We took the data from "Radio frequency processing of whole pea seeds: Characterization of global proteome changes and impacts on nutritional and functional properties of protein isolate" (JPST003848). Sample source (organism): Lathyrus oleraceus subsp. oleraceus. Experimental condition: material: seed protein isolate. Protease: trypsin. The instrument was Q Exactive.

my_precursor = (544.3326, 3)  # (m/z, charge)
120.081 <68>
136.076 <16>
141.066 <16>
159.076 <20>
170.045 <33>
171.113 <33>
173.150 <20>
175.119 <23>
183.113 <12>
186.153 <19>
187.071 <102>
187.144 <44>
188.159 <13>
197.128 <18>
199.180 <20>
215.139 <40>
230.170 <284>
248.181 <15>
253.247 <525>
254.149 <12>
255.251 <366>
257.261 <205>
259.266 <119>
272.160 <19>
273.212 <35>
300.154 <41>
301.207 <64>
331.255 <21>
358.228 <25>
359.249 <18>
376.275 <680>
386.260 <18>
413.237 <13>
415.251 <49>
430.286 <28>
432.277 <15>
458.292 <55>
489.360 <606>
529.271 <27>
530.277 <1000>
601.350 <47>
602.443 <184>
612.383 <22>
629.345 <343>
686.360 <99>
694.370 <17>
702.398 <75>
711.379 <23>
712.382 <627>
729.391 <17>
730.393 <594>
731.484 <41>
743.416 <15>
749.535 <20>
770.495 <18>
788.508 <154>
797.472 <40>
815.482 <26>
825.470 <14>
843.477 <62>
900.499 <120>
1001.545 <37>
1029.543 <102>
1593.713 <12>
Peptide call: [TMT6plex]-AGGDVTLGELLK[TMT6plex]
Confidence: 99%
Modified residues: a TMT 6/10/11-plex tag on the N-terminus and a TMT 6/10/11-plex tag on K12; Chemical formula: C67[13C]8H129N15[15N]2O22; Precursor error: +3.2 ppm; Cleavages seen: 11 of 11; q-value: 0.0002; Source protein: Phospholipase D (KIW84_077038, A0A9D5A072); Organism: Pisum sativum
Peaks accounted for:
376.28,y1 +K[TMT6plex]
489.36,y2 +L
602.44,y3 +L
731.48,y4 +E
788.51,y5 +G
301.21,b1 +[TMT6plex]-A
358.23,b2 +G
415.25,b3 +G
530.28,b4 +D
629.35,b5 +V
730.39,b6 +T
843.48,b7 +L
900.50,b8 +G
1029.54,b9 +E
359.25,y1-NH3
770.50,y5-H2O
712.38,b6-H2O
825.47,b7-H2O
273.21,a1
601.35,a5
702.40,a6
815.48,a7
1001.55,a9
159.08,internal GE-CO
171.11,internal LG
187.07,internal GE
187.14,internal TL-CO
197.13,internal TL-H2O
215.14,internal TL
254.15,internal TLG-H2O
272.16,internal TLG
300.15,internal LGE
413.24,internal LGEL
230.17,cleaved tag